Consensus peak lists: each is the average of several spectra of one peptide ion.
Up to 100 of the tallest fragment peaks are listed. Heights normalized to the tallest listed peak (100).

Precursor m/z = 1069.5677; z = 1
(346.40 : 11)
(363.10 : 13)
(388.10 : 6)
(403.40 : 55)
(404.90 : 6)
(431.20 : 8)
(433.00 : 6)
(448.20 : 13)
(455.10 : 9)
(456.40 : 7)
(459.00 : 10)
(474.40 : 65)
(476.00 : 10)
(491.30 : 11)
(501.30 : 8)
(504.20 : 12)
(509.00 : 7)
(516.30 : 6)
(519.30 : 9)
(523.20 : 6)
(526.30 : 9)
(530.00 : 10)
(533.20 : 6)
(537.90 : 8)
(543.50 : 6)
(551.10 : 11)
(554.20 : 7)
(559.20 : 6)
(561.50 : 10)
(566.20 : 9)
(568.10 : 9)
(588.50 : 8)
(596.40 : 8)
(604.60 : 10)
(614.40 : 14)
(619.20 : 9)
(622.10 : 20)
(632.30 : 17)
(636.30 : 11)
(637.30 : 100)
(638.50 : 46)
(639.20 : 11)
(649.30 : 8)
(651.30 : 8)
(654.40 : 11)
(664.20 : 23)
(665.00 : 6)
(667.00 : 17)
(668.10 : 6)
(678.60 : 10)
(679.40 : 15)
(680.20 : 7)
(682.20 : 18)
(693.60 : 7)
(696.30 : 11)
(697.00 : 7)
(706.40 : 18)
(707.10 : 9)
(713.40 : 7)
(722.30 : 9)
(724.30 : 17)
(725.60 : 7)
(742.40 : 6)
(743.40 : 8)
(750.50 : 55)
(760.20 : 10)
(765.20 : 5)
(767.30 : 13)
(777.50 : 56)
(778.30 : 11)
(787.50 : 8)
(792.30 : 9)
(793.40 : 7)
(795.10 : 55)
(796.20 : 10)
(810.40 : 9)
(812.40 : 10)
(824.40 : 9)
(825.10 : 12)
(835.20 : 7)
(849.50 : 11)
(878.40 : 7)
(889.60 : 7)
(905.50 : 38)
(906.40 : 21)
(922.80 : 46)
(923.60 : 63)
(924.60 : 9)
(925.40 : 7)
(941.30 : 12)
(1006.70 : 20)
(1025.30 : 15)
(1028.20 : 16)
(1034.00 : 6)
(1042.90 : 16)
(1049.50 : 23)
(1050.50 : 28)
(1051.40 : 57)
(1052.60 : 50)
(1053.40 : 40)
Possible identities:
1) YGVIYAGAQK (99%)
Modifications: none
Formula: C50H76N12O14
Organism: Escherichia coli
Residues whose order the peaks leave open: Y1-G2, A8-Q9
Peak identities: y4 403.40, y5 474.40, b5 596.40, y6 637.30, a7 696.30, b7-H2O 706.40, b7 724.30, y7 750.50, a8 767.30, b8-H2O 777.50, y8 849.50, b9-H2O 905.50, b9 923.60, b9 iso1 924.60, parent-H2O 1051.40

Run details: Biological source: Escherichia coli. Precursor fragmentation: CID. MS2 resolution: low (0.5 m/z tolerance).